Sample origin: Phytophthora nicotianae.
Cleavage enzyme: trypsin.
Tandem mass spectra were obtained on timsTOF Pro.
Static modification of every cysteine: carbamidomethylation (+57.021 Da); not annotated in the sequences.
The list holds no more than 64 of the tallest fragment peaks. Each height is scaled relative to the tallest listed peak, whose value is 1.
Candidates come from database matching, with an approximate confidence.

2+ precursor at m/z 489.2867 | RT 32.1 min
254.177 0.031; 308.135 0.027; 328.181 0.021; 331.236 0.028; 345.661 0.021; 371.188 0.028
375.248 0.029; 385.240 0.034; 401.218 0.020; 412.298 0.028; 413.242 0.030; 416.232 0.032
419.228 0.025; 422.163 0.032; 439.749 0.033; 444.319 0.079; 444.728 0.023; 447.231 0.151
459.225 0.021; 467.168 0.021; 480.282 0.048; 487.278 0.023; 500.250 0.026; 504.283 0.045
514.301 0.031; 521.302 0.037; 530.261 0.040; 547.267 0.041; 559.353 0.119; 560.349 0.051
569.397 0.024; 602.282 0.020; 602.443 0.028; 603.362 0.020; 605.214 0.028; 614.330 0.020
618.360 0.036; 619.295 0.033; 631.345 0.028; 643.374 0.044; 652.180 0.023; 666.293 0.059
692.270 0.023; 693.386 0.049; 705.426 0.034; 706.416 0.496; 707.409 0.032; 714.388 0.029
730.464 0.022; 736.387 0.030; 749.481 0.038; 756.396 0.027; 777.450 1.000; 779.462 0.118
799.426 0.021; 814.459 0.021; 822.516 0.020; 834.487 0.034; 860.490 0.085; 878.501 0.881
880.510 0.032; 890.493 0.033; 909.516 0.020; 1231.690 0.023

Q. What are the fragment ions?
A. 331.24: y3 | 444.32: y4 | 559.35: y5 | 706.42: y6 | 777.45: y7 | 878.50: y8 | 439.75: y8++ | 419.23: b4 | 860.49: y8-H2O | 401.22: b4-H2O | 480.28: precursor-H2O++ | 413.24: internal-DLLA

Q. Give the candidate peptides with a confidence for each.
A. VTAFDLLAK
Chance of being right: 99%

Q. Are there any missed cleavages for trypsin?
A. There are none.

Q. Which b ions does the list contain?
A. b4.

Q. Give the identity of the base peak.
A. The m/z 777.450 peak is y7, meaning the last 7 residues (AFDLLAK), charge 1+.

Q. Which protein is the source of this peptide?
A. Importin-5 (AM587_10007305, A0A0W8CLL2), residues 140 to 148 (other genes whose proteins hold it: 4).